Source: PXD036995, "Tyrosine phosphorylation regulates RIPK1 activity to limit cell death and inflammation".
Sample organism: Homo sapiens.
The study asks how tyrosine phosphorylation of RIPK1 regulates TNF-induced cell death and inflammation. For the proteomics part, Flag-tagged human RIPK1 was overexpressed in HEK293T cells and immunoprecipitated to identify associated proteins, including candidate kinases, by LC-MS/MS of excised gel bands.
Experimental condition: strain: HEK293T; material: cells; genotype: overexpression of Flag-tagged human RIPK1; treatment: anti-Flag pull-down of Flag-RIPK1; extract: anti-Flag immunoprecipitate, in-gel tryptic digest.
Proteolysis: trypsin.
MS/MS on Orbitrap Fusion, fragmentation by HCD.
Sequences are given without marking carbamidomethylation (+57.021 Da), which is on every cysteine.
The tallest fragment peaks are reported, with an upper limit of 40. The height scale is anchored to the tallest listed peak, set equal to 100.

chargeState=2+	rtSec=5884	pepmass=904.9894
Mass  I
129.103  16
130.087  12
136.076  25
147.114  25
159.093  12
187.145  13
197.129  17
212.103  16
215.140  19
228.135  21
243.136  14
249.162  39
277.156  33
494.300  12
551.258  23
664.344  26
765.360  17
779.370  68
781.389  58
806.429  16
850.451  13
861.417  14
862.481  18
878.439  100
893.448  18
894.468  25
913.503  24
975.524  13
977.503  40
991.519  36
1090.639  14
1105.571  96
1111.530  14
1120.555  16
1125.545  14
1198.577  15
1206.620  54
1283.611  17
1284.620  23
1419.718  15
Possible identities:
#1 YILNVTPNLPNFFEK [almost certain, 99%]
Theoretical neutral mass: 1807.9509 Da; Error: +7.4 ppm; Cleavages seen: 7 of 14; Source protein: Dual specificity protein phosphatase 9 (DUSP9, Q99956); Protein positions: 232-246; Organism: Homo sapiens
What each peak is: 1105.571 y_9 | 781.389 y_6 | 1206.620 y_10 | 249.162 a_2 | 277.156 b_2 | 136.076 imm(Y) | 894.468 y_7 | 147.114 y_1 | 129.103 y_1-H2O | 1419.718 y_12 | 130.087 y_1-NH3